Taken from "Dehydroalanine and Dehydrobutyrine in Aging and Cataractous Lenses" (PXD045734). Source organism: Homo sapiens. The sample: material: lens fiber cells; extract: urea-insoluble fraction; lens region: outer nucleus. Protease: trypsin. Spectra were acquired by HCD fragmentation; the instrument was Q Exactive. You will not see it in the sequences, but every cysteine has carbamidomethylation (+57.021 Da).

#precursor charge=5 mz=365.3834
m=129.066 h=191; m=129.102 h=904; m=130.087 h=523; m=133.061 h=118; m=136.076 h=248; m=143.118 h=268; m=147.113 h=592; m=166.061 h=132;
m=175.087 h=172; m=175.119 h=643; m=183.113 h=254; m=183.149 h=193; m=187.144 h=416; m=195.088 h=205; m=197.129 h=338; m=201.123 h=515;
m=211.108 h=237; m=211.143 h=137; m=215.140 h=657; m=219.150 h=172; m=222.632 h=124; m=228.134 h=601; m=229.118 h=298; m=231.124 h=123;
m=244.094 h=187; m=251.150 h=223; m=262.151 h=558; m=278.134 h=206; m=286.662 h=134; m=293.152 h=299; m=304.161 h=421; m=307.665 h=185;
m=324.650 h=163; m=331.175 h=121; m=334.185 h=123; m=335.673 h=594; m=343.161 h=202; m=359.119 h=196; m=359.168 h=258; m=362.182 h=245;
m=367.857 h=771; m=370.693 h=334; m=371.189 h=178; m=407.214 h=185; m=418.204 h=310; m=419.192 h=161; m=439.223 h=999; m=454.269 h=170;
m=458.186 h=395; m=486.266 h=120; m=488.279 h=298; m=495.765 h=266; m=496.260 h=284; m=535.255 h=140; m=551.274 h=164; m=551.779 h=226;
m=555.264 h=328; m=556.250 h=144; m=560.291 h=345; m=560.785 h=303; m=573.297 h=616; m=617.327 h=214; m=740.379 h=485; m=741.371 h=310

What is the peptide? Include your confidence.
VQDDFVEIHGKHNER 0.99

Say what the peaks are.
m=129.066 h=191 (?); m=129.102 h=904 (?); m=130.087 h=523 (?); m=133.061 h=118 (?); m=136.076 h=248 (?); m=143.118 h=268 (?); m=147.113 h=592 (?); m=166.061 h=132 (?);
m=175.087 h=172 (?); m=175.119 h=643 (y1); m=183.113 h=254 (?); m=183.149 h=193 (?); m=187.144 h=416 (?); m=195.088 h=205 (?); m=197.129 h=338 (?); m=201.123 h=515 (?);
m=211.108 h=237 (b2-NH3); m=211.143 h=137 (?); m=215.140 h=657 (?); m=219.150 h=172 (?); m=222.632 h=124 (?); m=228.134 h=601 (b2); m=229.118 h=298 (?); m=231.124 h=123 (?);
m=244.094 h=187 (?); m=251.150 h=223 (?); m=262.151 h=558 (?); m=278.134 h=206 (y4++); m=286.662 h=134 (?); m=293.152 h=299 (y7+++); m=304.161 h=421 (y2); m=307.665 h=185 (?);
m=324.650 h=163 (?); m=331.175 h=121 (?); m=334.185 h=123 (?); m=335.673 h=594 (?); m=343.161 h=202 (b3); m=359.119 h=196 (internal-QDD); m=359.168 h=258 (?); m=362.182 h=245 (y6-NH3++);
m=367.857 h=771 (?); m=370.693 h=334 (y6++); m=371.189 h=178 (?); m=407.214 h=185 (?); m=418.204 h=310 (y3); m=419.192 h=161 (?); m=439.223 h=999 (y7++); m=454.269 h=170 (?);
m=458.186 h=395 (b4); m=486.266 h=120 (?); m=488.279 h=298 (?); m=495.765 h=266 (y8++); m=496.260 h=284 (?); m=535.255 h=140 (?); m=551.274 h=164 (?); m=551.779 h=226 (?);
m=555.264 h=328 (y4); m=556.250 h=144 (?); m=560.291 h=345 (y9++); m=560.785 h=303 (?); m=573.297 h=616 (?); m=617.327 h=214 (?); m=740.379 h=485 (y6); m=741.371 h=310 (?)

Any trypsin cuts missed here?
The number of missed sites is 1: after K11.

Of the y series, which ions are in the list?
y1, y2, y3, y4, y6, y7, y8 and y9.

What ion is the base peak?
The peak at m/z 439.223 is y7++: the last 7 residues (HGKHNER), charge 2+.

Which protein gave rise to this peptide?
Alpha-crystallin A chain (CRYAA, P02489), residues 89 to 103.